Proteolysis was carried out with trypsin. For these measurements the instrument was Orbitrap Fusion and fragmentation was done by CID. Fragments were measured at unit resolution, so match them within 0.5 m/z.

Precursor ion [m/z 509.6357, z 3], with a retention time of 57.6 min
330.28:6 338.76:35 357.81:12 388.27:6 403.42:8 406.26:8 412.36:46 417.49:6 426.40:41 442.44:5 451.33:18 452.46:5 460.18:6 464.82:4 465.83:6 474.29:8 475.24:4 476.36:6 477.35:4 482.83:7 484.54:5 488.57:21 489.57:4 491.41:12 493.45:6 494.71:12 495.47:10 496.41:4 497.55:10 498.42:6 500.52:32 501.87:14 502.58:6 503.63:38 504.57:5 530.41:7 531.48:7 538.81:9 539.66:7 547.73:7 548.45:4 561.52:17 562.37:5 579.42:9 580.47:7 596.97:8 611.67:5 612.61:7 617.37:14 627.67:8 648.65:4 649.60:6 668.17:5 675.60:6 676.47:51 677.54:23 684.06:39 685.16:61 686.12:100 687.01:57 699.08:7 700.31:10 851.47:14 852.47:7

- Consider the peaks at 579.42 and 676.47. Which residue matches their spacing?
  Spacing 97.05 -> proline (P), residue mass 97.05.

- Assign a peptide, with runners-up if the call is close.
    [TMTpro]-TPGGPHPQK[TMTpro]: 0.99

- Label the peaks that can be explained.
  338.76 [y3^2]; 357.81 [b5^2]; 406.26 [b1]; 426.40 [b6^2]; 451.33 [y1]; 452.46 [y1 M+1]; 503.63 [p-18^3]; 538.81 [b8^2]; 561.52 [y8^2]; 579.42 [y2]; 617.37 [b4]; 676.47 [y3]; 677.54 [y3 M+1]; 851.47 [b6]; 852.47 [b6 M+1]

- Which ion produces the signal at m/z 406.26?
  mz=406.26; ion=b1; description=the first residue (T), charge 1+

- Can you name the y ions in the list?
  y1, y2, y3 and y8.

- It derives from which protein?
  WD repeat-containing protein 90 (WDR90, Q96KV7), residues 603 to 611.

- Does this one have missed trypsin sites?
  None were missed.